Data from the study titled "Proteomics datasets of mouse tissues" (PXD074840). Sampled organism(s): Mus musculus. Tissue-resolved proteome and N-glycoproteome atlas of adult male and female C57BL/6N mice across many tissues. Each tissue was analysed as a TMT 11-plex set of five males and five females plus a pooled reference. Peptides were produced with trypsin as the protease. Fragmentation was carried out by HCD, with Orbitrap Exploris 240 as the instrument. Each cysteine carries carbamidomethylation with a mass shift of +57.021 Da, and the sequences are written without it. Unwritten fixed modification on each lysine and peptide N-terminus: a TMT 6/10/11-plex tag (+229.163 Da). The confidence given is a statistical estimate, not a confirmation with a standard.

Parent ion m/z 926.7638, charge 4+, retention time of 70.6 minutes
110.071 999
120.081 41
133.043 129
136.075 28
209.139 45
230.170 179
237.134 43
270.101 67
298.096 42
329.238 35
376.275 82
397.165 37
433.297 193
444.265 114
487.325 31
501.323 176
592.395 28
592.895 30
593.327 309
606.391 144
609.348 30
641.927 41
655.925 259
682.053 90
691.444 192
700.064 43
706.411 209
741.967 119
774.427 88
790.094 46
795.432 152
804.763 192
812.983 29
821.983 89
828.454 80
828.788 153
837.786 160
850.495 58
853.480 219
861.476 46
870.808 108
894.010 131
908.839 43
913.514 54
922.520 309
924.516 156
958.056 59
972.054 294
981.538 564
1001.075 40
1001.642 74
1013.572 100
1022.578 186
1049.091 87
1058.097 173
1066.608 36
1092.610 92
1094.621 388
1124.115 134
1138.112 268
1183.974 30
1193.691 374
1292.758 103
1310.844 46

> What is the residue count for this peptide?
Its length is 29 residues.

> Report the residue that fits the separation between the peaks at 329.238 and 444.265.
The peaks are 115.027 apart, matching aspartate (D) with residue mass 115.027.

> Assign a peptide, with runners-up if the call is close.
VDLSKPLVATCGSGVTACHVVLGAFLCGK [very high]

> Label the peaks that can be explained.
110.071: H immonium
120.081: F immonium
133.043: C(cam) immonium
209.139: internal HV-CO
230.170: cleaved tag
237.134: internal HV
270.101: internal CH-CO
298.096: internal CH
329.238: b1
376.275: y1
397.165: internal CHV
433.297: y2
444.265: b2
501.323: b5++
593.327: y3
606.391: b7++
655.925: b8++
691.444: b9++
706.411: y4
741.967: b10++
795.432: y12++
804.763: b19+++
812.983: b11-H2O++
821.983: b11++
837.786: b20+++
850.495: b12++
853.480: y5
870.808: b21+++
894.010: b13++
913.514: b14-H2O++
922.520: b14++
924.516: y6
972.054: b15++
981.538: y7
1001.642: b5
1013.572: b16-H2O++
1022.578: b16++
1049.091: b17-H2O++
1058.097: b17++
1094.621: y8
1138.112: b18++
1193.691: y9
1292.758: y10
1310.844: b8

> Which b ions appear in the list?
b1, b2, b5, b7, b8, b9, b10, b11, b12, b13, b14, b15, b16, b17, b18, b19, b20 and b21.

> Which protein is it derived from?
3-mercaptopyruvate sulfurtransferase (Mpst, Q99J99), residues 238 to 266.